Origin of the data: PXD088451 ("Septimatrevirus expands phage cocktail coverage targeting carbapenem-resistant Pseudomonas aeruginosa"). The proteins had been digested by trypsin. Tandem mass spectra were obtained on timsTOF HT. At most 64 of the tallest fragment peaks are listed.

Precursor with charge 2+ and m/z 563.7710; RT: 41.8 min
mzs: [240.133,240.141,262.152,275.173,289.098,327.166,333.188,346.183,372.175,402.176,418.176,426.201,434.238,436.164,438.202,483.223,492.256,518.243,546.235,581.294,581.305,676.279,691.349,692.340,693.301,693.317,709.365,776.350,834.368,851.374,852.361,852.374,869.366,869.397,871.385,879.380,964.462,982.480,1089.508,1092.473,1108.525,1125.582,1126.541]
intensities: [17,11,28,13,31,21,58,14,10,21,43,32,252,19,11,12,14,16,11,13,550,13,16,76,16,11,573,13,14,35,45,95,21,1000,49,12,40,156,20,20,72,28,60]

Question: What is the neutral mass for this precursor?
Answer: (m/z − 1.00728) × 2 = 1125.527 Da.

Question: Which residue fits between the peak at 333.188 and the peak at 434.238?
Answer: The gap comes to 101.050. The residue that fits is threonine (T), residue mass 101.048.

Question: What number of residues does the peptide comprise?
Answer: Its length is 10 residues.

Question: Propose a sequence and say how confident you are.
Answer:
- GSIC[Carbamidomethyl]QFTASR, 99%

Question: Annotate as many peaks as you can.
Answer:
ion	m/z
b(3)-H2O	240.13
y(2)	262.15
C[Carbamidomethyl]Q internal	289.10
y(3)	333.19
y(6)-H2O++	346.18
b(4)	418.18
y(7)-H2O++	426.20
y(4)	434.24
C[Carbamidomethyl]QF internal	436.16
a(5)	518.24
b(5)	546.24
y(5)	581.31
b(6)-NH3	676.28
y(6)-H2O	691.35
y(6)-NH3	692.34
b(6)	693.30
y(6)	709.37
y(7)-NH3	852.36
y(7)	869.40
y(8)-H2O	964.46
y(8)	982.48
parent	1126.54

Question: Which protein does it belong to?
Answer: Tail fiber protein (A0A6M4B9N9, Pseudomonas phage), residues 8 to 17.

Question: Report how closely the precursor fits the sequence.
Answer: From the calculated m/z, 563.7691, an error of +3.3 ppm follows.

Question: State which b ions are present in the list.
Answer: b4, b5 and b6.

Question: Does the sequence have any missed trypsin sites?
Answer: Zero missed sites.